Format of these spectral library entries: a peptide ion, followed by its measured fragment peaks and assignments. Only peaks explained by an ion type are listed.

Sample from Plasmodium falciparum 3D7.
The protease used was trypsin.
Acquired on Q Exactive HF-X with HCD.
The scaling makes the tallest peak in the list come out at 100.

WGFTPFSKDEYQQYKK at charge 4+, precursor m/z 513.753
147.113 29 y1
159.092 100 W immonium
275.208 19 y2
306.144 7 internal GFT
438.271 21 y3
549.304 12 y4-NH3
566.332 20 y4
658.827 20 y10++
677.358 16 y5-NH3
694.390 9 y5
732.363 14 y11++
780.887 34 y12++
831.414 11 y13++
857.450 8 y6
986.487 8 y7
1084.480 6 y8-NH3
1101.517 16 y8
1316.639 8 y10
Chance of being right: 0.99

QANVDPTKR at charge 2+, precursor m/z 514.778
72.082 14 V immonium
84.045 8 Q-NH3 immonium
84.082 5 K-NH3 immonium
87.056 5 N immonium
101.072 13 a1
172.109 22 a2
175.120 25 y1
182.093 16 b2-H2O
200.104 15 b2
251.162 6 y4++
296.136 6 b3-H2O
297.120 31 b3-NH3
314.146 6 b3
395.204 5 b4-H2O
396.188 8 b4-NH3
415.230 5 y7++
450.749 4 y8++
484.290 4 y4-NH3
501.316 100 y4
505.774 42 p-H2O++
506.270 43 p-NH3++
616.343 28 y5
715.410 10 y6
812.422 3 y7-NH3
829.454 23 y7
900.492 5 y8
Chance of being right: 0.99

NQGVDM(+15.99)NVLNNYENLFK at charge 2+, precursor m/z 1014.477
147.113 33 y1
226.083 34 b2-NH3
243.109 91 b2
294.182 43 y2
300.131 65 b3
407.160 15 internal NYE
407.268 16 y3
521.310 35 y4
650.350 26 y5
927.451 35 y7
1041.500 71 y8
1154.588 100 y9
1253.642 18 y10
1629.773 78 y13
Chance of being right: 0.99

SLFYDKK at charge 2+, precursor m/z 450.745
84.082 14 K-NH3 immonium
86.097 29 L/I immonium
120.081 24 F immonium
129.103 33 y1-H2O
136.076 10 Y immonium
147.113 11 y1
173.129 100 a2
201.124 21 b2
244.130 9 internal DK
275.208 17 y2
350.687 5 y5++
390.237 6 y3
426.168 6 internal FYD
553.301 13 y4
700.368 25 y5
Chance of being right: 0.99